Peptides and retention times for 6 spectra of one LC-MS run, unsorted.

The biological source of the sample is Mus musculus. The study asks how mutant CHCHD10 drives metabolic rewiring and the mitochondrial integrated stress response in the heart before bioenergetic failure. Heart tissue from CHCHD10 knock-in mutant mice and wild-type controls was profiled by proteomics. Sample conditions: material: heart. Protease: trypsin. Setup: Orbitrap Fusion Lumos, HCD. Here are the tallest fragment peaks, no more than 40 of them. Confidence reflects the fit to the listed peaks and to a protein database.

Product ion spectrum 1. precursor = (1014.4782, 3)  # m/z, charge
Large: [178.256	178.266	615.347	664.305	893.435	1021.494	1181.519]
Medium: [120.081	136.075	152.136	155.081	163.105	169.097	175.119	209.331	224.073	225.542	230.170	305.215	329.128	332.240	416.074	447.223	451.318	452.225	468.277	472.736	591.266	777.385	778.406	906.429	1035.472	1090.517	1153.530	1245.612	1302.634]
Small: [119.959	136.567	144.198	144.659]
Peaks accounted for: 664.305 [y5]; 1181.519 [b6]; 893.435 [b4]; 1021.494 [b5]; 615.347 [b2]; 1302.634 [y11]; 452.225 [y3]; 169.097 [PA internal]; 778.406 [b3]; 1245.612 [y10]; 468.277 [b1]; 136.075 [imm Y]; 906.429 [y7]; 329.128 [C[Carbamidomethyl]PA internal]; 1035.472 [y8]; 777.385 [y6]; 1153.530 [a6]; 305.215 [tag ion]; 155.081 [GP internal]; 175.119 [y1]; 120.081 [imm F]
Best match: [TMTpro]-YFYDQC[Carbamidomethyl]PAVAGYGPIEQ[Deamidated]LPDYNR
ID confidence: secure, 99%
Retention time: 86.0 min

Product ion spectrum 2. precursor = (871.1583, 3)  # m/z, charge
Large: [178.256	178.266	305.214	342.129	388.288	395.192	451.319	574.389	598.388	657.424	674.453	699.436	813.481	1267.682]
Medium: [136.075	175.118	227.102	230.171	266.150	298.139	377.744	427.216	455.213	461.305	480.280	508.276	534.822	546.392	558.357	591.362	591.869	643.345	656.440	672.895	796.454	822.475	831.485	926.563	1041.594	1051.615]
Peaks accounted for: 451.319 [y1]; 305.214 [tag ion]; 674.453 [b3]; 657.424 [b3-NH3]; 342.129 [PED internal]; 813.481 [y4]; 598.388 [y2]; 395.192 [PPAE internal]; 699.436 [y3]; 1267.682 [y8]; 591.869 [b8++ isotope]; 591.362 [b8++]; 136.075 [imm Y]; 672.895 [b9++]; 266.150 [PPA internal]; 508.276 [PPAEL internal]; 926.563 [y5]; 534.822 [b7++]; 227.102 [PE internal]; 1041.594 [y6]; 298.139 [PAE internal]; 796.454 [y4-NH3]; 546.392 [LK[TMTpro] internal]; 1051.615 [b7-NH3]; 656.440 [b3-H2O]; 455.213 [PEDI internal]; 377.744 [b4-NH3++]
Best match: QLK[TMTpro]PPAELYPEDINTFK[TMTpro]
ID confidence: secure, 99%
Retention time: 71.2 min

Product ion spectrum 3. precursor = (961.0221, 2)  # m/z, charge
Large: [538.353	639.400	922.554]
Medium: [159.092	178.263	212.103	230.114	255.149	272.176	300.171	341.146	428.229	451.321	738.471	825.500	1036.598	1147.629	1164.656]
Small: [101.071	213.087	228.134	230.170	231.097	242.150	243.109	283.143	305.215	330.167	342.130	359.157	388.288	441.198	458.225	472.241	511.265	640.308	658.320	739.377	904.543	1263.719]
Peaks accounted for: 922.554 [y6]; 639.400 [y3]; 538.353 [y2]; 272.176 [a2]; 451.321 [y1]; 1036.598 [y7]; 300.171 [b2]; 159.092 [imm W]; 738.471 [y4]; 428.229 [b3]; 825.500 [y5]; 341.146 [QTE-H2O internal]; 212.103 [NP internal]; 1164.656 [y8]; 1147.629 [y8-NH3]; 230.114 [QT internal]; 101.071 [imm Q]; 359.157 [QTE internal]; 904.543 [y6-H2O]; 305.215 [tag ion]; 330.167 [TEV internal]; 231.097 [TE internal]; 213.087 [TE-H2O internal]; 458.225 [QTEV internal]; 228.134 [VQ internal]; 640.308 [b5-H2O]; 658.320 [b5]; 472.241 [LQTE internal]; 242.150 [LQ internal]; 1263.719 [y9]; 739.377 [b6-H2O]; 511.265 [b4-H2O]; 243.109 [QN internal]
Best match: WLQTEVQNPSVTSK[TMTpro]
ID confidence: secure, 99%
Retention time: 47.0 min

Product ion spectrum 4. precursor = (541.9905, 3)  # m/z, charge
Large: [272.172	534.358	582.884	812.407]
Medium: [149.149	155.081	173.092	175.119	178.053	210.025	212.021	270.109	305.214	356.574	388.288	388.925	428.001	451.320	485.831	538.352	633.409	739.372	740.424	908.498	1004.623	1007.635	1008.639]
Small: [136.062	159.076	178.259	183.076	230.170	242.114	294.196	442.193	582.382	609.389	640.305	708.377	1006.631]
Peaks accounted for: 582.884 [y5++]; 534.358 [y4++]; 451.320 [y1]; 305.214 [tag ion]; 485.831 [y3++]; 270.109 [b3-H2O]; 173.092 [a2]; 633.409 [y6++]; 183.076 [b2-H2O]; 442.193 [b5-H2O]
Best match: EASATPPSK[TMTpro]K[TMTpro]
ID confidence: secure, 98%
Retention time: 15.4 min

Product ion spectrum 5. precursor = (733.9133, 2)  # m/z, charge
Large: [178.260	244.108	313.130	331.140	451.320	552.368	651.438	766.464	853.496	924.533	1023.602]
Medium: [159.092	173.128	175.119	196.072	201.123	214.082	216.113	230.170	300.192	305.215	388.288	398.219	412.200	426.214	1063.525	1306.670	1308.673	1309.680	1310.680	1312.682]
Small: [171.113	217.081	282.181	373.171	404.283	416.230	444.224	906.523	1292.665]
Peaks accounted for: 552.368 [y2]; 924.533 [y6]; 853.496 [y5]; 313.130 [b3-H2O]; 451.320 [y1]; 1023.602 [y7]; 651.438 [y3]; 331.140 [b3]; 244.108 [b2]; 766.464 [y4]; 426.214 [b4-H2O]; 305.215 [tag ion]; 159.092 [imm W]; 201.123 [SI internal]; 173.128 [SI-CO internal]; 216.113 [a2]; 300.192 [SIV internal]; 906.523 [y6-H2O]; 282.181 [SIV-H2O internal]; 416.230 [a4]; 373.171 [VASD internal]; 444.224 [b4]; 171.113 [VA internal]
Best match: GWSIVASDVTK[TMTpro]
ID confidence: secure, 99%
Retention time: 59.0 min

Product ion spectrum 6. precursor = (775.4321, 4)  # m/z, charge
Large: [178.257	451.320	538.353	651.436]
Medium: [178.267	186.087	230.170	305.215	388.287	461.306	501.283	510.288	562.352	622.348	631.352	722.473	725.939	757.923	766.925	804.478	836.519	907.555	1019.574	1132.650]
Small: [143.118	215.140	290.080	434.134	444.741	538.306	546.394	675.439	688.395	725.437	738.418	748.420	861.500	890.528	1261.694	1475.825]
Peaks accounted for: 538.353 [y2]; 651.436 [y3]; 451.320 [y1]; 836.519 [y5]; 722.473 [y4]; 757.923 [b12-H2O++]; 631.352 [b9++]; 501.283 [b7-H2O++]; 1132.650 [b8]; 907.555 [y6]; 804.478 [b4]; 766.925 [b12++]; 622.348 [b9-H2O++]; 305.215 [tag ion]; 510.288 [b7++]; 562.352 [K[TMTpro]E internal]; 1019.574 [b7]; 186.087 [AN internal]; 861.500 [b5]; 675.439 [b3]; 290.080 [C[Carbamidomethyl]E internal]; 546.394 [b2]; 890.528 [y6-NH3]; 434.134 [GSC[Carbamidomethyl]E internal]; 1261.694 [b9]; 738.418 [b11++]; 215.140 [LT internal]; 1475.825 [b11]; 748.420 [K[TMTpro]EEG internal]
Best match: IK[TMTpro]EEGTGIELTGIGSC[Carbamidomethyl]EIANALSK[TMTpro]
ID confidence: secure, 99%
Retention time: 82.6 min